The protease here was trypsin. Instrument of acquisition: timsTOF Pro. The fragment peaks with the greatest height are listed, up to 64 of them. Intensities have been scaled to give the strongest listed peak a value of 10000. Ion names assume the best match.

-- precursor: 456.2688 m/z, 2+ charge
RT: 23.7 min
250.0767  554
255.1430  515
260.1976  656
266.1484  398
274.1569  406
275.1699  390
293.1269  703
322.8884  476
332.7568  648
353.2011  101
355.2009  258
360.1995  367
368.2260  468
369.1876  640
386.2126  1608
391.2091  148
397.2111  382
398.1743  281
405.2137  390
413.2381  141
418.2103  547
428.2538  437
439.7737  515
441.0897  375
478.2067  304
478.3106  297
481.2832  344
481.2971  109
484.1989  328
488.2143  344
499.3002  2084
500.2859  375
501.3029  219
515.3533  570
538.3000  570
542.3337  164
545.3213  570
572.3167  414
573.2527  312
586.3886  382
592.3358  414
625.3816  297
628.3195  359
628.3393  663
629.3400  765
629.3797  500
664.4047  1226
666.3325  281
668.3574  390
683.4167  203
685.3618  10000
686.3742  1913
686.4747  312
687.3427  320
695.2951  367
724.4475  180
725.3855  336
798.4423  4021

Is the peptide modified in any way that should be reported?
No, nothing to report.

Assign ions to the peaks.
m/z 386.2126: y3
m/z 499.3002: y4
m/z 628.3393: y5
m/z 685.3618: y6
m/z 798.4423: y7
m/z 413.2381: b4
m/z 255.1430: y2-NH3
m/z 369.1876: y3-NH3
m/z 481.2832: y4-H2O
m/z 391.2091: y7-NH3++

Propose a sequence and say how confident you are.
ILGEINPR, near certain, 99%

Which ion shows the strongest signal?
The peak at m/z 685.3618 is the ion y6, which here means the last 6 residues (GEINPR), charge 1+.

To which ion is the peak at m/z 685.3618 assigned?
Ion y6 is the peak at m/z 685.3618: the last 6 residues (GEINPR), charge 1+.

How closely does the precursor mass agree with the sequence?
Error in ppm: -0.6 (calculated m/z 456.2691).